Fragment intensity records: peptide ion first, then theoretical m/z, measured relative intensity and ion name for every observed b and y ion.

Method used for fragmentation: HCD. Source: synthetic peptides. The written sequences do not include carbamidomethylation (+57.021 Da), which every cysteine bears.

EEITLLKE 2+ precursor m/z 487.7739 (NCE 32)
276.155;100 = y2, 603.371;86 = y5, 389.239;62 = y3
259.092;42 = b2, 502.324;37 = y4, 716.455;28 = y6
148.060;16 = y1, 372.177;5 = b3, 302.189;3 = y5²⁺
473.224;3 = b4, 827.487;2 = b7, 845.498;2 = y7
358.731;1 = y6²⁺

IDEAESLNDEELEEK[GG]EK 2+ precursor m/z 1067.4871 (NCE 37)
229.118;100 = b2, 518.293;69 = y3, 776.378;64 = y5
647.336;55 = y4, 358.161;50 = b3, 889.463;40 = y6
1376.618;31 = y10, 1262.575;25 = y9, 1018.505;24 = y7
1147.548;17 = y8, 429.198;14 = b4, 1576.734;12 = y12
1489.702;10 = y11, 758.357;9 = b7

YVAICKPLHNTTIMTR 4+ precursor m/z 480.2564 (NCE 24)
552.629;100 = y14³⁺, 585.652;25 = y15³⁺, 736.379;21 = y12²⁺
407.207;19 = y3, 263.139;18 = b2, 520.291;14 = y4
592.316;12 = y10²⁺, 621.339;12 = y5, 528.950;10 = y13³⁺
491.255;8 = y12³⁺, 175.119;6 = y1, 656.364;6 = y11²⁺
836.429;6 = y7, 722.387;5 = y6, 433.229;4 = b11³⁺
699.864;4 = b12²⁺, 792.921;4 = y13²⁺, 276.167;3 = y2
334.176;3 = b3, 204.107;2 = y3²⁺, 399.546;2 = b10³⁺
487.248;2 = y8²⁺, 828.440;1 = y14²⁺